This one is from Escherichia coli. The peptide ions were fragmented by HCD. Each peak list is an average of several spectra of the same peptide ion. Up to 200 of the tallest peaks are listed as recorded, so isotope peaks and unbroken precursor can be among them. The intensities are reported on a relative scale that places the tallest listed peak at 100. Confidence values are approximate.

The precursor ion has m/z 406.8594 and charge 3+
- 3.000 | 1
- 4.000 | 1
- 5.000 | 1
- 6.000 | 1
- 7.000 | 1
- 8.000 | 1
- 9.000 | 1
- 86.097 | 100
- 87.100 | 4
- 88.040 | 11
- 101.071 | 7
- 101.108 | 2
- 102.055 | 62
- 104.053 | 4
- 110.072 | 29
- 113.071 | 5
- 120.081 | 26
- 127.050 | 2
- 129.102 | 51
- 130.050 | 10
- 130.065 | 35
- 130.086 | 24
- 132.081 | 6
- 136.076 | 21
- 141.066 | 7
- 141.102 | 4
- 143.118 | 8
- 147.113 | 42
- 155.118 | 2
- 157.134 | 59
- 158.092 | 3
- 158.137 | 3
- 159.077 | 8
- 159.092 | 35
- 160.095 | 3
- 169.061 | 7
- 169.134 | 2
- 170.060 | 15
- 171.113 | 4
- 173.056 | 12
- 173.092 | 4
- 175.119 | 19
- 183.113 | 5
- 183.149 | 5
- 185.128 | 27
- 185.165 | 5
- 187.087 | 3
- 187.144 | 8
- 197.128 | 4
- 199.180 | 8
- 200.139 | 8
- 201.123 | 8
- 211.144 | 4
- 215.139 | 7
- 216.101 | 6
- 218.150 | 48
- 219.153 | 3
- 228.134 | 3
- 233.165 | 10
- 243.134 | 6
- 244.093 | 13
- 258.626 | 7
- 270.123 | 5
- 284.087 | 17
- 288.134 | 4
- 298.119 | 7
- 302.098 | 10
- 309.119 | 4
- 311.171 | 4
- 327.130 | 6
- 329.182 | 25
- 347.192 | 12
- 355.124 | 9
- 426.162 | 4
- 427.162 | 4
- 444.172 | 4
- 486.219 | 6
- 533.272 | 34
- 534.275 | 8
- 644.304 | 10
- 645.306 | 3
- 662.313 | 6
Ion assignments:
147.113: y1
218.150: y2
347.192: y3
533.272: y4
662.313: y5
185.128: b2
486.219: b5
129.102: y1-H2O
130.086: y1-NH3
200.139: y2-H2O
201.123: y2-NH3
329.182: y3-H2O
258.626: y4-NH3++
644.304: y5-H2O
157.134: a2
173.056: internal-GD
215.139: internal-LE-CO
243.134: internal-LE
244.093: internal-GDA
284.087: internal-EGD-H2O
302.098: internal-EGD
86.097: imm L/I
88.040: imm D
101.108: imm K
102.055: imm E
159.092: imm W
87.100: imm L/I isotope
158.137: a2 isotope
160.095: imm W isotope
219.153: y2 isotope
534.275: y4 isotope
645.306: y5-H2O isotope
Candidates, best first:
* ALEGDAEWEAK [99%]
PTMs: none; Chemical formula: C53H79N13O20; Matched intensity: 66%; Backbone bonds with an ion: 7 of 10; Stretches of unproven order: A1-L2, E3-D5